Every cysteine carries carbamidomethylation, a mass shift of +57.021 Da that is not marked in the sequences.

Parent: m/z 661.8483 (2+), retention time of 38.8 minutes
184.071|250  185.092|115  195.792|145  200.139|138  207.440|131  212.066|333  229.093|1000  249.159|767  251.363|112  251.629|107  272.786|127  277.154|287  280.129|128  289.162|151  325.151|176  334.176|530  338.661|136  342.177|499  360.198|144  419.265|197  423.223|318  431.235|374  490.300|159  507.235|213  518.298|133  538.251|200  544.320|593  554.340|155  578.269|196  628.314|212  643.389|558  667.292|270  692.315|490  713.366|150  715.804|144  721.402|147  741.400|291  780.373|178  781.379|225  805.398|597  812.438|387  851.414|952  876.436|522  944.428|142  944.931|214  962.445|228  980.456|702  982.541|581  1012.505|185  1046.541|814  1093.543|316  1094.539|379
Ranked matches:
#1 YLGLALNAAM(+15.99)GGR (confidence 0.99)
Elemental formula: C57H95N17O17S; Calculated mass: 1321.6813 Da; Intensity explained: 38%; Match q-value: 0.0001; Protein: methylcrotonoyl-CoA carboxylase (CTHT_0013320, G0S1E6); Location: 586-598; Organism: Chaetomium thermophilum
Peak identities: y11 = 1046.541; a2 = 249.159; y8 = 805.398; y11-64 = 982.541; b3 = 334.176; y9 = 876.436; y7 = 692.315; y9-64 = 812.438; y8-64 = 741.400; b2 = 277.154; y5 = 507.235; y7-64 = 628.314; y6 = 578.269; a5 = 490.300; y3 = 289.162; b5 = 518.298

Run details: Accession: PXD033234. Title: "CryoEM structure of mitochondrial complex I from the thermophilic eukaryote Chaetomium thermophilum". The sample is from Thermochaetoides thermophila. The sample: material: purified mitochondrial complex I. The protein sample was treated with trypsin for digestion. Acquisition: HCD on Orbitrap Fusion Lumos.